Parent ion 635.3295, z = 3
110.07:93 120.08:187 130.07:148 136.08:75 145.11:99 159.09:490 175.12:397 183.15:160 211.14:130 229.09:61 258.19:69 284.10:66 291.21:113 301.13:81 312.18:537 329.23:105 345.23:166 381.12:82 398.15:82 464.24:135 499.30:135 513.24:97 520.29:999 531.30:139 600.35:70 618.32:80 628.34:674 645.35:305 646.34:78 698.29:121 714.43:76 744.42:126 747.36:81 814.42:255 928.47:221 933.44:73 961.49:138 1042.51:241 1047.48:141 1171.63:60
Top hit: [iTRAQ4plex]-AIW[Oxidation]NVINWENVTER
Estimated confidence: 70%
Also possible: another sequence or form (confidence 30%)
Neutral mass: 1902.967 Da
Ion assignments: whole tag at 145.11, imm. W at 159.09, y1 at 175.12, b2 at 329.23, b3 at 531.30, y5 at 618.32, b4 at 645.35, b5 at 744.42, y6 at 747.36, y7 at 933.44, y8 at 1047.48

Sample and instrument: Source species: Mus musculus. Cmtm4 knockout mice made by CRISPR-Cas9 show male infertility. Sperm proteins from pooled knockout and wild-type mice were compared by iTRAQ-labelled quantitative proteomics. Experimental condition: material: sperm; itraq mix: Cmtm4 knockout and wild type. The digesting enzyme was trypsin. MS instrument: Q Exactive.